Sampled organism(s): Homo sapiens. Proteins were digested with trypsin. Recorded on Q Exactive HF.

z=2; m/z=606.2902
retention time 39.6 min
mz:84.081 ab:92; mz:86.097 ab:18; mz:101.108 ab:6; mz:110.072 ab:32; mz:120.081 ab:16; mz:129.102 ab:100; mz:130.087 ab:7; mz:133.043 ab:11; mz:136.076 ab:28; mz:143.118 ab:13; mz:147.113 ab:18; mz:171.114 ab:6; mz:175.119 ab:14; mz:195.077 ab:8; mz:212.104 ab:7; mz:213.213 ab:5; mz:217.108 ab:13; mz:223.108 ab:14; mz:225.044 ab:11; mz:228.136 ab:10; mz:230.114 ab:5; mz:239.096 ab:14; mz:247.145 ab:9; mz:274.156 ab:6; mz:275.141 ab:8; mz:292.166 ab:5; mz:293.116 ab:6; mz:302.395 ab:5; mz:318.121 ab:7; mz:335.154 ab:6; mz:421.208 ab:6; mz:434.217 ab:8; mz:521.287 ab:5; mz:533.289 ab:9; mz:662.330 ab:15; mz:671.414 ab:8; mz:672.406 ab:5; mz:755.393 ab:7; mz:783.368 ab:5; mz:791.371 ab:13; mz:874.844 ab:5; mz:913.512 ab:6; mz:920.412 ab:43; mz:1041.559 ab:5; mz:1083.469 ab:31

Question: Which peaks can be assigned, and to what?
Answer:
* 175.119 = y1
* 335.154 = y2
* 434.217 = y3
* 533.289 = y4
* 662.330 = y5
* 791.371 = y6
* 920.412 = y7
* 1083.469 = y8
* 292.166 = b2
* 421.208 = b3
* 318.121 = y2-NH3
* 274.156 = b2-H2O
* 275.141 = b2-NH3
* 101.108 = a1
* 84.081 = immonium K-NH3
* 133.043 = immonium C(cam)
* 136.076 = immonium Y

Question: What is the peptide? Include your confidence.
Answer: KYEEEVVC[+57.0215]R
Confidence: 99%

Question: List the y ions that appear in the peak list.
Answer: y1, y2, y3, y4, y5, y6, y7 and y8.

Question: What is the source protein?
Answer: Keratin, type II cuticular Hb4 (KRT84, Q9NSB2), residues 252 to 260.